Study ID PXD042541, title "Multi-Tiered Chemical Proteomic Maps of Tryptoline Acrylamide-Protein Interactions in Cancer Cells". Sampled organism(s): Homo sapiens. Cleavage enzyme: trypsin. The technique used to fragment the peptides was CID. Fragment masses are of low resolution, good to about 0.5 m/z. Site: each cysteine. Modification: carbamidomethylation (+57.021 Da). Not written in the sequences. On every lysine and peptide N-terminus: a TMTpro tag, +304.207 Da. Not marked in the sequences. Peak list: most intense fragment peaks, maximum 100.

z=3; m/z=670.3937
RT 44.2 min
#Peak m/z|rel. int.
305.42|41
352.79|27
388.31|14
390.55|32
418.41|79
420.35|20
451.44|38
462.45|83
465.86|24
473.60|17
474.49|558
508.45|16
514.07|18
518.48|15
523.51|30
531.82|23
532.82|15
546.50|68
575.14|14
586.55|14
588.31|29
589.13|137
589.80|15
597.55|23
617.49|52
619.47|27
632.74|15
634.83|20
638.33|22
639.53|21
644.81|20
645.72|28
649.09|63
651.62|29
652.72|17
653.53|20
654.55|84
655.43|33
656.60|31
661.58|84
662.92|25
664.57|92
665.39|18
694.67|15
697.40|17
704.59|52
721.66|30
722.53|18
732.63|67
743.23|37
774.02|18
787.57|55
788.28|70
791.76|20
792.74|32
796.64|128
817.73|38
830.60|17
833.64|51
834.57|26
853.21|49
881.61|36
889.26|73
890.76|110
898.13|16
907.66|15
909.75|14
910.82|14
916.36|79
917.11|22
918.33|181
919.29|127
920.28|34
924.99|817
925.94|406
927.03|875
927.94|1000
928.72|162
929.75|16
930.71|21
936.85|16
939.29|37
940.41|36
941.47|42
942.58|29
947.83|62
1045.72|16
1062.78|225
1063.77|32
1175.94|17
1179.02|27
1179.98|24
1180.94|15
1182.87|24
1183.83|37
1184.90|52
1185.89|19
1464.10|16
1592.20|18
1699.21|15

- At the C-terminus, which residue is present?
  Arginine (R).

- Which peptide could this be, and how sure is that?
  LQASENDLLNKR 99%

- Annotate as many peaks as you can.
  a1 = 390.55, b1 = 418.41, b6 2+ = 474.49, b2 = 546.50, y7 2+ = 589.13, b3 = 617.49, precursor-H2O 3+ = 664.57, y3 = 721.66, y3 M+1 = 722.53, y10 2+ = 732.63, y11-H2O 2+ = 787.57, y11 2+ = 796.64, y4-NH3 = 817.73, b5 = 833.64, b11 2+ = 918.33, y5 = 947.83, y6 or b7 = 1062.78